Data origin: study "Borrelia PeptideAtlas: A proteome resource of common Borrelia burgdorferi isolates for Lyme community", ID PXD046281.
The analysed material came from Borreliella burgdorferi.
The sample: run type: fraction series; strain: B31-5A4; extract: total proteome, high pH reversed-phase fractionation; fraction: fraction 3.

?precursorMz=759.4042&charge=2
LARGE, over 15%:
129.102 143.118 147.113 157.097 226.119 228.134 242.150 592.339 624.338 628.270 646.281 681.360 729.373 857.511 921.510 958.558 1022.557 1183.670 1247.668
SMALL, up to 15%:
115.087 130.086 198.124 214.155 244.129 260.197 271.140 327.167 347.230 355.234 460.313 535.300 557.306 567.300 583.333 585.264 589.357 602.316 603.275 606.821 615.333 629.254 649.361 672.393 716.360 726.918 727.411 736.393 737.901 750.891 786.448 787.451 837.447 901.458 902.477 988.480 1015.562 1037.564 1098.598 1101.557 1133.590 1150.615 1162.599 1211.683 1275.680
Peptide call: (ac)-INPQTGKM(ox)ELSLK at M+1 [0.85]; else something else [0.15]
Molecular formula: C65H113N17O22S; Cleavages seen: 11 of 12; Precursor neutral mass: 1516.794 Da (M+1 peak); Order not shown by the fragments: G6-K7
Interpreted peaks: [(624.338, "y11++"), (129.102, "y1-H2O"), (592.339, "y11-CH4SO++"), (1247.668, "y11"), (1022.557, "y9"), (1183.670, "y11-CH4SO"), (958.558, "y9-CH4SO"), (681.360, "y12++"), (921.510, "y8"), (147.113, "y1"), (242.150, "a2"), (857.511, "y8-CH4SO"), (347.230, "y3"), (649.361, "y12-CH4SO++"), (260.197, "y2"), (736.393, "y6"), (615.333, "y11-H2O++"), (727.411, "precursor-CH4SO++ M+1"), (327.167, "internal-PQT"), (1150.615, "y10"), (130.086, "y1-NH3"), (460.313, "y4"), (1133.590, "y10-NH3"), (672.393, "y6-CH4SO"), (589.357, "y5"), (567.300, "y10-NH3++"), (726.918, "precursor-CH4SO++")]